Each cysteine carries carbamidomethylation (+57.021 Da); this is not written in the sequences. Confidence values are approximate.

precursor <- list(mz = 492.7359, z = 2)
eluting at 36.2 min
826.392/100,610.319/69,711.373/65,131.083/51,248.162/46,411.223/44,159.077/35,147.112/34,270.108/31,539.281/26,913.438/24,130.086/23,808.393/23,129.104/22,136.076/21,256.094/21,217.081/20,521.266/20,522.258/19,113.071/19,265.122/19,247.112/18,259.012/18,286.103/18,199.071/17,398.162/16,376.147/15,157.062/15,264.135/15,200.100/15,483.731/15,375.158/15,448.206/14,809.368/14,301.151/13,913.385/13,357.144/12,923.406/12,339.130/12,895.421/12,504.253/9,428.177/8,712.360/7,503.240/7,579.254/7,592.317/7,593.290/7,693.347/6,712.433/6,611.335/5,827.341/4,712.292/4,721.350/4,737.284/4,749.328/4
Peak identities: y1+ = 147.112; y2+ = 248.162; y3+ = 411.223; y4+ = 539.281; y5+ = 610.319; y6+ = 711.373; y7+ = 826.392; y8+ = 913.438; b2+ = 159.077; b4+ = 375.158; y1-NH3+ = 130.086; y4-H2O+ = 521.266; y4-NH3+ = 522.258; y5-H2O+ = 592.317; y5-NH3+ = 593.290; y6-H2O+ = 693.347; y7-H2O+ = 808.393; y7-NH3+ = 809.368; y8-H2O+ = 895.421; y8-H2O++ = 448.206; b3-H2O+ = 256.094; b4-H2O+ = 357.144; b5-H2O+ = 428.177; a2+ = 131.083; prec-H2O++ = 483.731; int(DT-H2O) = 199.071; int(DT) = 217.081; int(TAQ) = 301.151; imm(Y) = 136.076
ID: ASDTAQYTK - 99%
Modifications: none | Mass error: +1.3 ppm | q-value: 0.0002 | Neutral mass: 983.457 Da

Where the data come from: The protease used was trypsin. Instrument used: TripleTOF 5600.